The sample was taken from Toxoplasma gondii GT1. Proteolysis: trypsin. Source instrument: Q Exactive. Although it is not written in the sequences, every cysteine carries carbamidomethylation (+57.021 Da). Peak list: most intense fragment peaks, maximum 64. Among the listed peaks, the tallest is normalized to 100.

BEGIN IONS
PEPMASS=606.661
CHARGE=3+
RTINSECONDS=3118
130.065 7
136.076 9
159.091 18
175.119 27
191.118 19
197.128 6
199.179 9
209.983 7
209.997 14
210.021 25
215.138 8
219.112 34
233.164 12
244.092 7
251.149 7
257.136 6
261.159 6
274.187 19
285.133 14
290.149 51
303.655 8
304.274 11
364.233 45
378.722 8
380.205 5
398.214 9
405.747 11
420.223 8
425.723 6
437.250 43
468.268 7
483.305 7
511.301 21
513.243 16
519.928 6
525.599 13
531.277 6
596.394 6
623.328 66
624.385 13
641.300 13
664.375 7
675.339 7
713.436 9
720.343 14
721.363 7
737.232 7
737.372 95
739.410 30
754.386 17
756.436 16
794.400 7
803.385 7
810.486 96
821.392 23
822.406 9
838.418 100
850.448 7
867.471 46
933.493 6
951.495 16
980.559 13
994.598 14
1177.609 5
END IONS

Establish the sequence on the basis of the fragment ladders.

A precursor at m/z 606.661 with charge 3+ means a neutral mass of 1816.961 Da.

Starting from water plus a proton (19.018), the y series reads from the C-terminus:
y1 175.119: +156.101 = R
y2 274.187: +99.068 = V
y3 437.250: +163.063 = Y
y4 623.328: +186.078 = W
y5 737.372: +114.044 = N
y6 838.418: +101.046 = T
y7 951.495: +113.077 = L/I
Step from the last y ion to MH+: 866.47 = unidentified residues

b ladder, starting at 1.007 for a proton, read from the N-terminus:
b? 364.233: +363.226 = unidentified residues
b? 511.301: +147.068 = F
b? 624.385: +113.084 = L/I
b? 739.410: +115.025 = D
b? 867.471: +128.061 = Q
b? 980.559: +113.088 = L/I

What the steps support is <363.226>FLDQLTNWYVR; they leave the rest open. Any L could be I.

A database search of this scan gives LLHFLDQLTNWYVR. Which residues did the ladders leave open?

363.226 = LLH (calculated 363.227)
The peptide's calculated mass is 1816.962 Da.

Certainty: almost certain, 99%
Fragment assignments:
838.418 → y6
737.372 → y5
623.328 → y4
867.471 → b7
364.233 → b3
437.250 → y3
739.410 → b6
175.119 → y1
821.392 → y6-NH3
511.301 → b4
274.187 → y2
159.091 → immonium W
951.495 → y7
513.243 → int(HFLD)
720.343 → y5-NH3
285.133 → int(HF)
980.559 → b8
624.385 → b5
233.164 → int(FL-CO)
199.179 → a2
136.076 → immonium Y
398.214 → int(LHF)
215.138 → int(LT)
303.655 → y4-NH3++
420.223 → y3-NH3
251.149 → int(LH)
244.092 → int(DQ)
850.448 → b7-NH3
483.305 → a4
596.394 → a5
933.493 → y7-H2O
261.159 → int(FL)
425.723 → b7-NH3++
531.277 → y8-H2O++
197.128 → int(LT-H2O)